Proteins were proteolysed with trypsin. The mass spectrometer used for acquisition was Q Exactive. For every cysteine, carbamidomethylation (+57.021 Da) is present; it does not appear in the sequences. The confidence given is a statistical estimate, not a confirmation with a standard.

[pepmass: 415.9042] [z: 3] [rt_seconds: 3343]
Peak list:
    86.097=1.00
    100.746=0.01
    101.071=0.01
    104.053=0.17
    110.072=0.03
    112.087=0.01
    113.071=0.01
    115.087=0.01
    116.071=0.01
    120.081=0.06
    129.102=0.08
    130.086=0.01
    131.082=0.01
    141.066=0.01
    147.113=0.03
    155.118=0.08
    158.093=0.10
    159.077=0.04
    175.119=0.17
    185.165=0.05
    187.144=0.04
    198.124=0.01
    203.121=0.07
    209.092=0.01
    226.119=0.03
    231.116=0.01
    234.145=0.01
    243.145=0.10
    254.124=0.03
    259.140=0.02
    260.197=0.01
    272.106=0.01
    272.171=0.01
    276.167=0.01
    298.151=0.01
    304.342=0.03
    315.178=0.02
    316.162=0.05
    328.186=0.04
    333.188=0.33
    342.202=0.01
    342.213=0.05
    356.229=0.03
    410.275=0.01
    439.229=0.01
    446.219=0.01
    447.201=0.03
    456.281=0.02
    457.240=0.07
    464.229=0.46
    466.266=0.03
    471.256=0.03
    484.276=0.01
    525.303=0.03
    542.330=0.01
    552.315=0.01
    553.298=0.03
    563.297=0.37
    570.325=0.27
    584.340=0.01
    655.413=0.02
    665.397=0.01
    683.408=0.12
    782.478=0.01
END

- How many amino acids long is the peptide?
  Residues: 11.

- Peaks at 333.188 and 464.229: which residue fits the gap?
  The step is 131.041; methionine (M) has residue mass 131.040 and matches it.

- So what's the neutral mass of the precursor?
  With 1.00728 as the proton mass, (m/z − 1.00728) × 3 = 1244.691 Da.

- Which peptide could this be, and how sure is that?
  NKVDLIVMGTR
Est. probability: 0.98

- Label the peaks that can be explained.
  86.097: imm(L/I); 104.053: imm(M); 112.087: imm(R-17); 113.071: b2-18(2+); 131.082: internal GT-28; 141.066: internal GT-18; 158.093: y1-17; 159.077: internal GT; 175.119: y1; 203.121: internal VM-28; 226.119: b2-17; 231.116: internal VM; 243.145: b2; 259.140: y2-17; 276.167: y2; 315.178: y3-18; 316.162: y3-17; 328.186: internal VDL; 333.188: y3; 342.202: internal DLI; 342.213: b3; 439.229: b4-18; 446.219: y4-18; 447.201: y4-17; 456.281: internal KVDL; 457.240: b4; 464.229: y4; 542.330: a5; 552.315: b5-18; 553.298: b5-17; 563.297: y5; 570.325: b5; 655.413: a6; 665.397: b6-18; 683.408: b6; 782.478: b7

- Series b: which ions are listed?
  b2, b3, b4, b5, b6 and b7.

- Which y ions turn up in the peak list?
  y1, y2, y3, y4 and y5.

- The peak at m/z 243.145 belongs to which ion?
  The m/z 243.145 peak is b2, meaning the first 2 residues (NK), charge 1+.

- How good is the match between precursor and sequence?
  The mass error is -0.3 ppm, as the calculated m/z is 415.9043.